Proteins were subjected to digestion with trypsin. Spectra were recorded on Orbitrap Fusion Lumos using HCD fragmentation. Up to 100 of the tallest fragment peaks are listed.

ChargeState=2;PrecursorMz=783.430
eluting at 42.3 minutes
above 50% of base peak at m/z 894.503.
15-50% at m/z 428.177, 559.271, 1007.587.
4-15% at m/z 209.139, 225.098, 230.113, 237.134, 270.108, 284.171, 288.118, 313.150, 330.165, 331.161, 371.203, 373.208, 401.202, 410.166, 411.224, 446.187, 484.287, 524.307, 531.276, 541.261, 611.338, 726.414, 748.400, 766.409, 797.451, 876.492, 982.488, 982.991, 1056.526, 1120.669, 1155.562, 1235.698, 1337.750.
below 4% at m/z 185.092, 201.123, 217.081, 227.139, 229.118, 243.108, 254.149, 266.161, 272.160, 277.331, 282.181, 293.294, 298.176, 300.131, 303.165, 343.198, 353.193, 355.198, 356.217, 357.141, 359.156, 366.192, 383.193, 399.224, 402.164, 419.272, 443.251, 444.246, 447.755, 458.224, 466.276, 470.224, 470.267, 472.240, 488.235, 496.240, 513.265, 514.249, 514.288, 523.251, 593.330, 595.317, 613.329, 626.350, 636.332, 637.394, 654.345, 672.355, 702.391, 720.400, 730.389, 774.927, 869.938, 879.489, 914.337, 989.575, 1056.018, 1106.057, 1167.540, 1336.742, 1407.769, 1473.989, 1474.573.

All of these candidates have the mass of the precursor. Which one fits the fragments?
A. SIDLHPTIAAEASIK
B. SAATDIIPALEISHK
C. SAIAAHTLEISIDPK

Candidate B.

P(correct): 0.99
Peak annotations:
ion	m/z
int IS	201.123
int TD	217.081
int SH	225.098
int DI	229.118
b3+	230.113
y2-H2O+	266.161
int ATD-H2O	270.108
int IPA	282.181
y2+	284.171
int ATD	288.118
a4+	303.165
b4-H2O+	313.150
int TDI	330.165
b4+	331.161
y3-H2O+	353.193
int LEI	356.217
int AATD	359.156
y3+	371.203
y7++	399.224
int ATDI	401.202
int PALE	411.224
b5-H2O+	428.177
int TDII	443.251
b5+	446.187
y8++	447.755
y4-H2O+	466.276
y4+	484.287
int PALEI	524.307
a6+	531.276
b6-H2O+	541.261
b6+	559.271
y5-H2O+	595.317
int PALEIS	611.338
y5+	613.329
b7-H2O+	654.345
b7+	672.355
y6+	726.414
y7+	797.451
y8-H2O+	876.492
y8+	894.503
y9-H2O+	989.575
y9+	1007.587
y10+	1120.669
y11+	1235.698
y12+	1336.742
y12+ 13C	1337.750
y13+	1407.769